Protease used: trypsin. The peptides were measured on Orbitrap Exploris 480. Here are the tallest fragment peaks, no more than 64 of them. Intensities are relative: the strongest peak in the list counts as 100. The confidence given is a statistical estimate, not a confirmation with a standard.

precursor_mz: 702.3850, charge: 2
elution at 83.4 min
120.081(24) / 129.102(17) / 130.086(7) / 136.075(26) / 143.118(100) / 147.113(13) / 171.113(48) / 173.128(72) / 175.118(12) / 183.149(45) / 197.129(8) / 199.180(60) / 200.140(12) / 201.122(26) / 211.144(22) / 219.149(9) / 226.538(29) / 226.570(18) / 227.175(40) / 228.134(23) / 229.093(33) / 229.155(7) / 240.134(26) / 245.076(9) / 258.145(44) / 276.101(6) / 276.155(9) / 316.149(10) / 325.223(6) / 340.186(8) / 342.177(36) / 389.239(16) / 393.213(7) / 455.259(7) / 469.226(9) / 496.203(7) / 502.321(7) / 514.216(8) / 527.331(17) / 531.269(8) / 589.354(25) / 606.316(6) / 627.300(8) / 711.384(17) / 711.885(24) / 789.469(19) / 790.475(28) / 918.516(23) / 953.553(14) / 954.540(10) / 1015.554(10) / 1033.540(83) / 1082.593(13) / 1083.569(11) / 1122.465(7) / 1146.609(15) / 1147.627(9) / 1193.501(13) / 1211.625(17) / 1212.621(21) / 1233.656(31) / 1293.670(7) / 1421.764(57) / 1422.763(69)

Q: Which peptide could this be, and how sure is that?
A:
1. GISIDESISILEK, confident, 99%

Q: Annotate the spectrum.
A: y1-18 = 129.10; y1-17 = 130.09; a2 = 143.12; y1 = 147.11; b2 = 171.11; b3-18 = 240.13; b3 = 258.15; y2 = 276.16; int(SID) = 316.15; y3 = 389.24; y4 = 502.32; y5 = 589.35; y7 = 789.47; y8 = 918.52; y9 = 1033.54; y11 = 1233.66

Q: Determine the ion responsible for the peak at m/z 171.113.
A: m/z 171.113 corresponds to b2, i.e. the first 2 residues (GI), charge 1+.

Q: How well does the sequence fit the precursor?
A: The calculated m/z comes out at 702.3850, for an error of -0.1 ppm.

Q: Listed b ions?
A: b2 and b3.